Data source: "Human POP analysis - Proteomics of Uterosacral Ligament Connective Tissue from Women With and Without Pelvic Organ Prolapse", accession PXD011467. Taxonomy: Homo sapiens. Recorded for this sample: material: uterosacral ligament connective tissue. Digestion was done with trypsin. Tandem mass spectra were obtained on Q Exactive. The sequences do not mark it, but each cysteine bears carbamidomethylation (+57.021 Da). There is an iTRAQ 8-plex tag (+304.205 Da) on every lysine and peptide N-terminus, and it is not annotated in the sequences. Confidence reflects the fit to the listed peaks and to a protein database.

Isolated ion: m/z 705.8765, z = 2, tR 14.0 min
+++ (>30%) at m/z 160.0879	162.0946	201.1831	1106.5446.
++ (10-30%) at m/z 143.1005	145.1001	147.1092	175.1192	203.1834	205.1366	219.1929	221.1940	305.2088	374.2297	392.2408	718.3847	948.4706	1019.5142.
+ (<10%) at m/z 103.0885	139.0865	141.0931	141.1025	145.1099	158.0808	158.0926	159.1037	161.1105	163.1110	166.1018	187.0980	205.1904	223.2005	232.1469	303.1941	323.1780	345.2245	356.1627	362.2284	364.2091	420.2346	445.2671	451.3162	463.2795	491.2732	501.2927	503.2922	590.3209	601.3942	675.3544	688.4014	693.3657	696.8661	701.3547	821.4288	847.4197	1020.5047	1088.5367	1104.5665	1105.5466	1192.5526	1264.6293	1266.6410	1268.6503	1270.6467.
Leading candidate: SATEQSGTGIR
How sure: very high, 99%
Calculated mass: 1409.7417 Da; Precursor mass error: -2.3 ppm; Backbone bonds with an ion: 8 of 10; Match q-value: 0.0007
Ion assignments:
- 1106.54: b9-NH3
- 175.12: y1
- 392.24: b1
- 718.38: y7
- 1019.51: y10
- 948.47: y9
- 305.21: intact tag
- 463.28: b2
- 696.87: precursor-H2O++
- 590.32: y6
- 158.09: y1-NH3
- 847.42: y8
- 1105.55: b9-H2O
- 503.29: y5
- 701.35: y7-NH3
- 693.37: b4
- 345.22: y3
- 445.27: b2-H2O
- 675.35: b4-H2O
- 821.43: b5